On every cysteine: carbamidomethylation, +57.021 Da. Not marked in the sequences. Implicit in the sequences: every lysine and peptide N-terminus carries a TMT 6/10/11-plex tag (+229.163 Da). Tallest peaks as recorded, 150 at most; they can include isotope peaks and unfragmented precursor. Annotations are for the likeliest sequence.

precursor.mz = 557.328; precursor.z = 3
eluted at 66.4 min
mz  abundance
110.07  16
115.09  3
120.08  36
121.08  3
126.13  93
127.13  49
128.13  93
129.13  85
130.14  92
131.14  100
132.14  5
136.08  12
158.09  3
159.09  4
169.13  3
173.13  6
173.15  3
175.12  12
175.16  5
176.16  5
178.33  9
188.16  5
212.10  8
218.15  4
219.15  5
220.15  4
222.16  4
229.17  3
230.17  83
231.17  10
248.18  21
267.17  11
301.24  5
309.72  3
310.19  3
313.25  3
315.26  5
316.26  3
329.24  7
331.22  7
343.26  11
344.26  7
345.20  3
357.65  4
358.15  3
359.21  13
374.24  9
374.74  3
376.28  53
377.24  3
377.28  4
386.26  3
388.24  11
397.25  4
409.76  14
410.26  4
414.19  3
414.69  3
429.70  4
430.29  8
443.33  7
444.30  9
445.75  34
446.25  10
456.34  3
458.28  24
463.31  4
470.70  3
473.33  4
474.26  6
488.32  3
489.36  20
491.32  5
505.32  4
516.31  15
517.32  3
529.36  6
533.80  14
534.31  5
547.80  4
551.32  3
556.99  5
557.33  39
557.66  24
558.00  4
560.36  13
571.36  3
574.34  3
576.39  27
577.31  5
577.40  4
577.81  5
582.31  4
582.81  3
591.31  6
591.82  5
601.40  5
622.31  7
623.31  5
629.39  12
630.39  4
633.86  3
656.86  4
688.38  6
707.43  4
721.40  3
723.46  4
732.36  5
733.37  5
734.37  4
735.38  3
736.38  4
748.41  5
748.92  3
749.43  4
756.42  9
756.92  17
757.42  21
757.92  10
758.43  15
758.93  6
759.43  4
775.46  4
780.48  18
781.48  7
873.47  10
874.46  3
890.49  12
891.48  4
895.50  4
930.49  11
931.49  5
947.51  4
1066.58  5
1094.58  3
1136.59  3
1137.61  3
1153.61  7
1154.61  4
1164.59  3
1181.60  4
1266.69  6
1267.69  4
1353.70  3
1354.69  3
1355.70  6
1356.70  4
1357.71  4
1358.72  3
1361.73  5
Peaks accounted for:
- 376.28: y1+
- 489.36: y2+
- 576.39: y3+
- 723.46: y4+
- 780.48: y5+
- 895.50: y6+
- 377.24: b1+
- 267.17: b2++
- 775.46: b4+
- 388.24: b4++
- 890.49: b5+
- 445.75: b5++
- 947.51: b6+
- 474.26: b6++
- 1094.58: b7+
- 547.80: b7++
- 1181.60: b8+
- 591.31: b8++
- 516.31: b2-NH3+
- 629.39: b3-NH3+
- 873.47: b5-NH3+
- 930.49: b6-NH3+
- 1164.59: b8-NH3+
- 582.31: b8-H2O++
- 1153.61: a8+
- 551.32: precursor-H2O+++
- 120.08: Imm-F
- 230.17: cleaved tag
- 126.13: tag reporter
- 127.13: tag reporter
- 128.13: tag reporter
- 129.13: tag reporter
- 130.14: tag reporter
- 131.14: tag reporter
- 121.08: Imm-F 13C
- 132.14: tag reporter 13C
- 231.17: cleaved tag 13C
- 377.28: y1+ 13C
- 446.25: b5++ 13C
- 517.32: b2-NH3+ 13C
- 577.40: y3+ 13C
- 582.81: b8-H2O++ 13C
- 591.82: b8++ 13C
- 630.39: b3-NH3+ 13C
- 781.48: y5+ 13C
- 874.46: b5-NH3+ 13C
- 931.49: b6-NH3+ 13C
- 1154.61: a8+ 13C
First choice: FRIEDGFSLK - confident
Mods: only the fixed ones | Formula: C72[13C]8H126N16[15N]2O20 | Theoretical neutral mass: 1668.9605 Da | Bonds covered: 8 of 9 | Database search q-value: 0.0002 | Taxon: Homo sapiens | Neutral mass: 1668.962 Da | Order taken from the database: I3-E4

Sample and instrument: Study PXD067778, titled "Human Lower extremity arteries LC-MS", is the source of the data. Source species: Homo sapiens. Sample details: material: lower extremity artery. Proteolysis was carried out with trypsin. Acquisition details: instrument TripleTOF 5600, fragmentation HCD.